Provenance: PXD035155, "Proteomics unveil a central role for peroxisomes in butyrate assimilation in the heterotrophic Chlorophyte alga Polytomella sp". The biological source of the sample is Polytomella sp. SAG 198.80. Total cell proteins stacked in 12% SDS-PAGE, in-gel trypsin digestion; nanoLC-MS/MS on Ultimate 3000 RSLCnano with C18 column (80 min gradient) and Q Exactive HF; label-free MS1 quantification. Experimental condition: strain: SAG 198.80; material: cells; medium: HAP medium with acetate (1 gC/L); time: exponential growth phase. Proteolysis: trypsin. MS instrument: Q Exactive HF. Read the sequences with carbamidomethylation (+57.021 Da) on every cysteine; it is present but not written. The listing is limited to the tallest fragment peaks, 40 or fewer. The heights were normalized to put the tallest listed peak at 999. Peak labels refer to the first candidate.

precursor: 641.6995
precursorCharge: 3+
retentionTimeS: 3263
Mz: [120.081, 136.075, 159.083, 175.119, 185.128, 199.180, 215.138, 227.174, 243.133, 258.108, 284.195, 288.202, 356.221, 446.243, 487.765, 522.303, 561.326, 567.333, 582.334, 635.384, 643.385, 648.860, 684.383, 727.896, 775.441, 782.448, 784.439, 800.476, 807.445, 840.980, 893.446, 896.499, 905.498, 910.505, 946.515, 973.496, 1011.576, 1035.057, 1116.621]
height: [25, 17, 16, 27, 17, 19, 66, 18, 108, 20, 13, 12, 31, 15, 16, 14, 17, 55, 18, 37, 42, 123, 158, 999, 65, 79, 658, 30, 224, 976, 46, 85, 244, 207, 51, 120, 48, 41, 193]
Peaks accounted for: [(120.08, "immonium F"), (136.08, "immonium Y"), (175.12, "y1"), (199.18, "LL-CO internal"), (215.14, "a2"), (227.17, "LL internal"), (243.13, "b2"), (288.20, "y2"), (356.22, "b3"), (567.33, "y9^2"), (582.33, "y4"), (648.86, "y10^2"), (684.38, "y11^2"), (727.90, "y12^2"), (775.44, "y13-H2O^2"), (784.44, "y13^2"), (807.45, "y6"), (840.98, "y14^2"), (896.50, "y15-H2O^2"), (905.50, "y15^2"), (946.52, "y7-NH3"), (1116.62, "b10")]
Top hit: LELLSAYGLRPQFFLR - 99%
Calculated monoisotopic mass: 1922.0778 Da; Bonds covered: 11 of 15; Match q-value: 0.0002; Stretches of unproven order: G8-R10, P11-Q12